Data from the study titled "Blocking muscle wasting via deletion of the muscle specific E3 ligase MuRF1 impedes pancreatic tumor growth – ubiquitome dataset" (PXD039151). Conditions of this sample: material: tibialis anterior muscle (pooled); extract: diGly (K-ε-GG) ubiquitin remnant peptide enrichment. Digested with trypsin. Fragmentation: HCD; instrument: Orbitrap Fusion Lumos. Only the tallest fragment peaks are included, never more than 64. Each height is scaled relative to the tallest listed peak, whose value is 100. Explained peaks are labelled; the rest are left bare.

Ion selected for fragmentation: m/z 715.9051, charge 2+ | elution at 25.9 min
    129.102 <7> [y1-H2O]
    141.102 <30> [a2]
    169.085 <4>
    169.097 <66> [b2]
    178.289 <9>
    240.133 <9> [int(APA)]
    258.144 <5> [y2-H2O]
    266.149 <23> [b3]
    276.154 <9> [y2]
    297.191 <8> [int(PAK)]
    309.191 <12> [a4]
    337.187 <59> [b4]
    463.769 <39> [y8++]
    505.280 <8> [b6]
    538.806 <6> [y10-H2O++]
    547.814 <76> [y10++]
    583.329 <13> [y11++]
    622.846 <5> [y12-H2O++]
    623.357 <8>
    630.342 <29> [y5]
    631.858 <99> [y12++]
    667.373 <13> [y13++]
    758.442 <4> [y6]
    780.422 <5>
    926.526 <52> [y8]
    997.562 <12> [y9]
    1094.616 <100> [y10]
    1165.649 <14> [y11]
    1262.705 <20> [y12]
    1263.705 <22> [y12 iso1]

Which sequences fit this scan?
1. PAPAPAPAKPKEEK	99%

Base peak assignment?
The peak at m/z 1094.616 is y10: the last 10 residues (PAPAKPKEEK), charge 1+.

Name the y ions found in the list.
y2, y5, y6, y8, y9, y10, y11, y12 and y13.